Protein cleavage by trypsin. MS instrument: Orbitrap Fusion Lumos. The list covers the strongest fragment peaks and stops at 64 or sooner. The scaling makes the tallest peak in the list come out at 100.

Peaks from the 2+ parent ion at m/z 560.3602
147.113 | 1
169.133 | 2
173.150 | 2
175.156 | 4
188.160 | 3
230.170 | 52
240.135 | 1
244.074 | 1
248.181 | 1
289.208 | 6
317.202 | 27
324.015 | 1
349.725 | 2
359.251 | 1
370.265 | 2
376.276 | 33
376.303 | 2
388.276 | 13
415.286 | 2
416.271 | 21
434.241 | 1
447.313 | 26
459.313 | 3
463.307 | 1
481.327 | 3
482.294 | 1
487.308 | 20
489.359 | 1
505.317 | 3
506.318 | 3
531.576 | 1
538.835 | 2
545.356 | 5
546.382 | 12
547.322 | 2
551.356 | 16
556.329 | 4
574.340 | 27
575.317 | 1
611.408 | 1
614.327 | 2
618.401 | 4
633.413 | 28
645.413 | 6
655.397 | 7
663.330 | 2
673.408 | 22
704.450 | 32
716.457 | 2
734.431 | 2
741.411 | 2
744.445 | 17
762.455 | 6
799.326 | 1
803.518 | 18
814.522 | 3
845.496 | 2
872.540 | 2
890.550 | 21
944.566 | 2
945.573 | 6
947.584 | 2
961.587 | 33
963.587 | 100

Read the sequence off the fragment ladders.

From precursor m/z 560.3602 and charge 2+, the neutral mass comes to 1118.706 Da.

y series (read from the C-terminus; start 19.018, water plus a proton):
y1 376.276: +357.258 = K(+229.16)
y2 447.313: +71.037 = A
y3 546.382: +99.069 = V
y4 633.413: +87.031 = S
y5 704.450: +71.037 = A
y6 803.518: +99.068 = V
From the final y ion to the whole peptide (MH+): 316.20 = S with the terminal +229.16

The b-ion series, read from the N-terminus, with a start of 1.007 (one proton):
b1 317.202: +316.195 = S with the terminal +229.16
b2 416.271: +99.069 = V
b3 487.308: +71.037 = A
b4 574.340: +87.032 = S
b5 673.408: +99.068 = V
b6 744.445: +71.037 = A
Gap from the last b ion to MH+ - H2O: 357.26 = K(+229.16)

The matched peptide reads (+229.16)-SVASVAK(+229.16) and has a calculated mass of 1118.707 Da.

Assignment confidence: very strong
Peak labels:
ion	m/z
whole tag	230.17
a1	289.21
b1	317.20
y1-NH3	359.25
y1	376.28
a2	388.28
b2	416.27
y2	447.31
a3	459.31
b3	487.31
y3	546.38
p-H2O^2	551.36
b4-H2O	556.33
b4	574.34
y4	633.41
a5	645.41
b5-H2O	655.40
b5	673.41
y5	704.45
b6	744.45
y6	803.52